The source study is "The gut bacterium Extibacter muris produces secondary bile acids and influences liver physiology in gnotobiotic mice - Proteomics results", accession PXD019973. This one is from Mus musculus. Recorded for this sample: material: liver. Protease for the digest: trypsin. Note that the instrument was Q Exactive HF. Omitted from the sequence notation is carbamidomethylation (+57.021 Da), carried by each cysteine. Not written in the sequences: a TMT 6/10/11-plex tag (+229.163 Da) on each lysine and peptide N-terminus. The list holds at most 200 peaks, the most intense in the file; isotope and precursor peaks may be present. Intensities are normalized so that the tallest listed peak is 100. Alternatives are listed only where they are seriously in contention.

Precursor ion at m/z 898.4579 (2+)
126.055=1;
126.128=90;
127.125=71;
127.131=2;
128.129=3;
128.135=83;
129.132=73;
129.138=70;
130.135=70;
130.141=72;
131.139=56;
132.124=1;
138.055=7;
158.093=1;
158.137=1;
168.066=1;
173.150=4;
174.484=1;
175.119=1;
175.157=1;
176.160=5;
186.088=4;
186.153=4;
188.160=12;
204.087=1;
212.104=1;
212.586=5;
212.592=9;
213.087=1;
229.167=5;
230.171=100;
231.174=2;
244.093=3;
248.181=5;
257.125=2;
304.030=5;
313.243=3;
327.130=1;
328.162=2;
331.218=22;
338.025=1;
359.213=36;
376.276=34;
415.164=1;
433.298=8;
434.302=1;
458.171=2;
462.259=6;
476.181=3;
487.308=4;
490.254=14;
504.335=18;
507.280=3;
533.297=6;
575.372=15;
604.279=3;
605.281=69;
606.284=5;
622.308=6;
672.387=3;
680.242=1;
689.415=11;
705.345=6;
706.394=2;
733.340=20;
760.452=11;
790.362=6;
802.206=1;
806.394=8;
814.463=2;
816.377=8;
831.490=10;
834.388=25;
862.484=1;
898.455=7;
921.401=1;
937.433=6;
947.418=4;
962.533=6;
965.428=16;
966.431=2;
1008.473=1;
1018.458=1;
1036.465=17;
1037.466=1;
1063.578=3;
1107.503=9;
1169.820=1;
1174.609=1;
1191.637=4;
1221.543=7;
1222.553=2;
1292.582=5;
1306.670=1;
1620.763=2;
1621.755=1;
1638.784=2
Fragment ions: 376.276 y1 +K, 504.335 y2 +Q, 575.372 y3 +A, 689.415 y4 +N, 760.452 y5 +A, 831.490 y6 +A, 962.533 y7 +M, 1063.578 y8 +T, 1191.637 y9 +Q, 1306.670 y10 +D, 359.213 b1 +E, 490.254 b2 +M, 605.281 b3 +D, 733.340 b4 +Q, 834.388 b5 +T, 965.428 b6 +M, 1036.465 b7 +A, 1107.503 b8 +A, 1221.543 b9 +N, 1292.582 b10 +A, 487.308 y2-NH3, 672.387 y4-NH3, 814.463 y6-NH3, 1174.609 y9-NH3, 816.377 b5-H2O, 947.418 b6-H2O, 1018.458 b7-H2O, 331.218 a1, 462.259 a2, 705.345 a4, 806.394 a5, 937.433 a6, 1008.473 a7, 898.455 p(2+), 158.093 AN-CO internal, 186.088 AN internal, 244.093 DQ internal, 257.125 AAN internal, 328.162 AANA internal, 476.181 MDQT internal, 230.171 cleaved tag, 126.128 tag reporter, 127.125 tag reporter, 127.131 tag reporter, 128.129 tag reporter, 128.135 tag reporter, 129.132 tag reporter, 129.138 tag reporter, 130.135 tag reporter, 130.141 tag reporter, 131.139 tag reporter, 231.174 cleaved tag isotope, 606.284 b3 isotope, 966.431 b6 isotope, 1037.466 b7 isotope, 1222.553 b9 isotope
Proposed peptides: {"EMDQTMAANAQK": "99%"}
Modifications: only the fixed ones; Molecular formula: C68[13C]8H128N18[15N]2O25S2; Error: +0.1 ppm; Intensity explained: 90%; Cleavages seen: 11 of 11; Observed mass: 1794.901 Da